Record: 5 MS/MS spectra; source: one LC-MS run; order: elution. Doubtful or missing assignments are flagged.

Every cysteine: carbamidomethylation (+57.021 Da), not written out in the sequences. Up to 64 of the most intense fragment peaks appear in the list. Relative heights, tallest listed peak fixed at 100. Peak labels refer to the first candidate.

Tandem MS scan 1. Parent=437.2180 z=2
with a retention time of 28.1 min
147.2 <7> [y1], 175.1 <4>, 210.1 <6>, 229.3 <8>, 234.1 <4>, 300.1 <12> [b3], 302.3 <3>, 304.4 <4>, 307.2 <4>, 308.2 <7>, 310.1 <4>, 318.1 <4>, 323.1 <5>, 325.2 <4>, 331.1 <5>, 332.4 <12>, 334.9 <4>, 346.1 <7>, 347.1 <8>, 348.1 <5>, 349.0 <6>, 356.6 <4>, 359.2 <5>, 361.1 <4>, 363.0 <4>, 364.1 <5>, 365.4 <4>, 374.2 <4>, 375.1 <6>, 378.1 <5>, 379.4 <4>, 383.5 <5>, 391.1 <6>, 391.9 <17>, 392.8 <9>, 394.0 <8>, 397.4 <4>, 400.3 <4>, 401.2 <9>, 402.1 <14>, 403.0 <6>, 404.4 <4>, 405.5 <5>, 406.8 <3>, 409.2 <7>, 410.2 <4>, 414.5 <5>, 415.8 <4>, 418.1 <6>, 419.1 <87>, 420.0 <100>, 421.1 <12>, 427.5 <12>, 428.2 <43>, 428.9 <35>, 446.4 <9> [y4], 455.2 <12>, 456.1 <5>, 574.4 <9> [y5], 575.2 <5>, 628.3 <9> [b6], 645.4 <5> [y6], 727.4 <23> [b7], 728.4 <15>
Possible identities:
  (+27.99)-EAAQEAVK: 0.90
Molecular formula: C36H60N10O15; Calculated monoisotopic mass: 872.4240 Da; Neutral mass: 872.421 Da

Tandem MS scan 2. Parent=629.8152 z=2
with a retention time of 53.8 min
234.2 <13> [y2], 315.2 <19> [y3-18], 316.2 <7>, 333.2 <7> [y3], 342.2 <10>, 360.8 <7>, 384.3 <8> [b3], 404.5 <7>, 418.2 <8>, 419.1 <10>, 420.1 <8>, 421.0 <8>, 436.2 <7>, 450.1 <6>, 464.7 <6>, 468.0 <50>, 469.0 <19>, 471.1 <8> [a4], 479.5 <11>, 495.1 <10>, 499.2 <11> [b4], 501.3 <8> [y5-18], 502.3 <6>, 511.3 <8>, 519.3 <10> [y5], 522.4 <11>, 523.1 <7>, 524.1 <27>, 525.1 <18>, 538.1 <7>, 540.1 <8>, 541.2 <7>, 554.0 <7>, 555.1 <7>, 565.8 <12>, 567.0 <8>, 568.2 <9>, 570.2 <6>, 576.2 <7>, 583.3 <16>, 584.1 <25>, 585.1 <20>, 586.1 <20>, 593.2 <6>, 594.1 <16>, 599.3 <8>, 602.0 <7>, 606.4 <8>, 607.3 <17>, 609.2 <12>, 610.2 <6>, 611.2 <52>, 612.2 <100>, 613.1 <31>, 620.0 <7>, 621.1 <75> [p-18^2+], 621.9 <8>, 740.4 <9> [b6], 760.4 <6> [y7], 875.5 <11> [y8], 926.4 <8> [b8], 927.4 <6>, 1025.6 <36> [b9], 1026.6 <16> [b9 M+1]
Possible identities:
  (+27.99)-LNQDQLDAVSK: 0.90
Molecular formula: C52H87N15O21; Calculated monoisotopic mass: 1257.6201 Da; Neutral mass: 1257.616 Da

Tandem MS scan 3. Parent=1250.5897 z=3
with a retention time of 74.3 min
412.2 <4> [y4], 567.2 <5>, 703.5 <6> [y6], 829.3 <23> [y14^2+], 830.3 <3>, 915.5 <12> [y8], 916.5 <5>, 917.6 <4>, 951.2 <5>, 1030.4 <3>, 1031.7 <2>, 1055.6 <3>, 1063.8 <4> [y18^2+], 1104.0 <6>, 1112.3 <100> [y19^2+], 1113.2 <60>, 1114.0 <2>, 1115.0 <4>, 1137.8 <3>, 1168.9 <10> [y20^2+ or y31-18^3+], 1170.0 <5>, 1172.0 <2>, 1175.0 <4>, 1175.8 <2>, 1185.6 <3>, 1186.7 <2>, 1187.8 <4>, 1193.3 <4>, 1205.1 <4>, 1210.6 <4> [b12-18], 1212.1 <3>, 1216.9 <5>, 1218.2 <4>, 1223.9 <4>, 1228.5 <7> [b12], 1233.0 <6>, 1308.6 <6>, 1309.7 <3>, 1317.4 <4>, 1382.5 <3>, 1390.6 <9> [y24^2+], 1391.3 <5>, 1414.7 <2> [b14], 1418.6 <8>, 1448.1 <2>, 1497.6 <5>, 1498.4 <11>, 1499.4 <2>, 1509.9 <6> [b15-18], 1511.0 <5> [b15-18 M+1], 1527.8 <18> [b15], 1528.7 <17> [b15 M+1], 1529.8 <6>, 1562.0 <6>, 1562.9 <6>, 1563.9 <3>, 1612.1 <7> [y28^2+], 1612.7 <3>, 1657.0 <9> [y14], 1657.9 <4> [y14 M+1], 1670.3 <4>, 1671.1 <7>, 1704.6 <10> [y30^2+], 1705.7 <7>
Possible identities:
  VGANGEVETLEQ(+0.98)GELPPQEDPSWQKDPDYQPPAK: 0.55
  VGAN(+0.98)GEVETLEQGELPPQEDPSWQKDPDYQPPAK: 0.10
Positional isomers that this scan does not fully resolve.
Neutral mass: 3748.747 Da

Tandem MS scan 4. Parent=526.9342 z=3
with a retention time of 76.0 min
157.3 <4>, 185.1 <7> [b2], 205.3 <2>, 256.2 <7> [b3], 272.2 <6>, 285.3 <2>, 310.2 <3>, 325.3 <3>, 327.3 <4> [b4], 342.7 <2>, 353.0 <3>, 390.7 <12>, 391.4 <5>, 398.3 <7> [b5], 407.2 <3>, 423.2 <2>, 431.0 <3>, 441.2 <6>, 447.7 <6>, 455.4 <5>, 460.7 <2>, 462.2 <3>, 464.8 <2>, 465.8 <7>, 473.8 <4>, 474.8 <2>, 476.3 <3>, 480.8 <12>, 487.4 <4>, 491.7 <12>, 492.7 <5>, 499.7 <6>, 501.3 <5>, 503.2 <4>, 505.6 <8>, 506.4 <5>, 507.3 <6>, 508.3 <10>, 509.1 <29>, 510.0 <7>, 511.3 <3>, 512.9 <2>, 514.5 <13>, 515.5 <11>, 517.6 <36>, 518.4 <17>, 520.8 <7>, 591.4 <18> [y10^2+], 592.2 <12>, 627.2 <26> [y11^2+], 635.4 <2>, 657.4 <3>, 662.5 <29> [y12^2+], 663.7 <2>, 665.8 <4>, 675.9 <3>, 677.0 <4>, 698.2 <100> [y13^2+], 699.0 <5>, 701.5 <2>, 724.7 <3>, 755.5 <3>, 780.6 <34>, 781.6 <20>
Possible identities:
  ALAAAGYDVEKNNSR: 0.80
Neutral mass: 1577.781 Da

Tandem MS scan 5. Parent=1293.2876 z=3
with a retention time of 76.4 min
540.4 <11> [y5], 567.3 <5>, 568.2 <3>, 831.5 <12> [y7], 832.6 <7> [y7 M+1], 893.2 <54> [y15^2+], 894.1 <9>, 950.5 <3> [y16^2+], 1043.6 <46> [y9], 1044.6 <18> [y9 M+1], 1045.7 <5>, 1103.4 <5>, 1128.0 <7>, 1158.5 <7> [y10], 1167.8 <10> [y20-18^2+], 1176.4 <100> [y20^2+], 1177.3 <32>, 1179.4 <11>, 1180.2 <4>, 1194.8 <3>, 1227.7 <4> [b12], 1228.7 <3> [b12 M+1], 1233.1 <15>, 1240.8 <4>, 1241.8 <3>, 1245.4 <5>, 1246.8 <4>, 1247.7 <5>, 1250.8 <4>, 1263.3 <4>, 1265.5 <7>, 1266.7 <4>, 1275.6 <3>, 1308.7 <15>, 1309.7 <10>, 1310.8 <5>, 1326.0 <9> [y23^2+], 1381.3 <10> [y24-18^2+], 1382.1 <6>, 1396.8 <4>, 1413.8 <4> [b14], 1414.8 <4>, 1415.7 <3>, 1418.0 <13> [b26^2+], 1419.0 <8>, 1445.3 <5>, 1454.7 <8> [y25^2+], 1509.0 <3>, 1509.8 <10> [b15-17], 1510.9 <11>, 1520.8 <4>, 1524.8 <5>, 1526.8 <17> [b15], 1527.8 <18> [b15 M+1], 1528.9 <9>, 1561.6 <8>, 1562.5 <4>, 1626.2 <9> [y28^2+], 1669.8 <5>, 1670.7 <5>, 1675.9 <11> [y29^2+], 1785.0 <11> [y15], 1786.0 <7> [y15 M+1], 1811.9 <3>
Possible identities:
  VGANGEVETLEQGELPPQ(+0.98)EDPSWQKDPDYQPPAKK: 0.60
  VGANGEVETLEQGELPPQEDPSWQ(+0.98)KDPDYQPPAKK: 0.20
Positional isomers that this scan does not fully resolve.
Neutral mass: 3876.841 Da

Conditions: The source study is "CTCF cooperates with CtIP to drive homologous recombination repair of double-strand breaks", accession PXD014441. Biological source: Homo sapiens. Experimental condition: strain: HEK293T; material: cells; genotype: transient expression of SFB-tagged CTCF; treatment: untreated; dose: 0 Gy; extract: SFB tandem affinity pull-down (streptavidin, S-protein), in-gel trypsin digest. Cleaved with trypsin. The spectra come from Orbitrap Fusion Lumos, and fragmentation was by CID. Fragment m/z values are accurate only to about 0.5.